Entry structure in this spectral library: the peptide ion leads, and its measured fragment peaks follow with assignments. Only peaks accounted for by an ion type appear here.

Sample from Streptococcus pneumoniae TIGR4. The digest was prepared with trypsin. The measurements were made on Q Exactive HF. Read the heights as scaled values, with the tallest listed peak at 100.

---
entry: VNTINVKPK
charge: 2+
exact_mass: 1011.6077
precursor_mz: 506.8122
m_z: [72.08, 84.08, 86.10, 129.10, 147.11, 186.12, 214.12, 226.15, 244.17, 297.16, 315.17, 329.18, 342.21, 372.26, 400.25, 428.25, 542.28, 585.37, 698.46, 799.52, 913.55]
h: [100, 17, 40, 71, 10, 32, 62, 14, 47, 19, 12, 21, 12, 20, 7, 9, 7, 35, 12, 11, 9]
annotation: ["immonium V", "immonium K-NH3", "immonium L/I", "y_1-H2O", "y_1", "a_2", "b_2", "y_2-H2O", "y_2", "b_3-H2O", "b_3", "internal NTI", "internal NVK", "y_3", "y_7++", "b_4", "b_5", "y_5", "y_6", "y_7", "y_8"]
Est. probability: 0.99

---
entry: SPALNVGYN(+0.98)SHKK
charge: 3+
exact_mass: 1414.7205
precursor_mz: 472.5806
m_z: [110.07, 129.10, 130.09, 136.08, 147.11, 228.13, 238.12, 256.13, 275.21, 282.18, 340.12, 369.21, 389.20, 396.22, 465.25, 468.22, 483.26, 499.30, 614.32, 616.33, 777.39, 834.40]
h: [15, 55, 25, 100, 28, 37, 11, 40, 24, 15, 16, 12, 11, 38, 11, 20, 32, 46, 66, 13, 19, 61]
annotation: ["immonium H", "y_1-H2O", "y_1-NH3", "immonium Y", "y_1", "a_3", "b_3-H2O", "b_3", "y_2", "internal PAL", "internal N(+0.98)SH", "b_4", "y_6++", "internal PALN", "b_5-H2O", "internal N(+0.98)SHK", "b_5", "y_4", "y_5", "y_11++", "y_6", "y_7"]
Est. probability: 0.99

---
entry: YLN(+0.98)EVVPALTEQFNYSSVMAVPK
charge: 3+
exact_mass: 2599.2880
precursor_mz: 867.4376
m_z: [226.16, 249.16, 268.17, 277.15, 282.18, 344.15, 358.16, 389.18, 415.22, 443.22, 457.23, 506.23, 512.27, 521.23, 545.31, 620.29, 640.33, 691.36, 719.35, 731.41, 818.45, 887.45, 981.50, 1095.55, 1096.53, 1242.63]
h: [43, 100, 14, 37, 47, 62, 14, 18, 14, 30, 15, 16, 23, 21, 28, 25, 54, 14, 39, 25, 62, 19, 28, 29, 27, 14]
annotation: ["y_2-H2O", "a_2", "internal VPA", "b_2", "internal PAL", "internal N(+0.98)EV", "internal LN(+0.98)E", "internal SVMA", "internal ALTE", "internal N(+0.98)EVV", "internal LN(+0.98)EV", "internal TEQF", "internal PALTE", "b_4", "y_5", "b_5", "internal PALTEQ", "a_6", "b_6", "y_7", "y_8", "b_8", "y_9", "y_10", "y_20-NH3++", "y_11"]
Est. probability: 0.90

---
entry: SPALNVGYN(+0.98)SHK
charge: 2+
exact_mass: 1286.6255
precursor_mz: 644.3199
m_z: [110.07, 130.08, 141.10, 169.10, 185.09, 225.10, 238.12, 256.13, 266.16, 282.18, 284.17, 341.22, 351.20, 369.21, 371.20, 396.23, 483.25, 486.23, 706.32, 805.38, 919.43]
h: [13, 5, 8, 24, 64, 20, 19, 100, 14, 10, 24, 18, 6, 7, 43, 6, 8, 29, 42, 19, 23]
annotation: ["immonium H", "y_1-NH3", "internal PA-CO", "internal PA", "b_2", "internal SH", "b_3-H2O", "b_3", "y_2-H2O", "internal PAL", "y_2", "a_4", "b_4-H2O", "b_4", "y_3", "internal PALN", "b_5", "y_4", "y_6", "y_7", "y_8"]
Est. probability: 0.99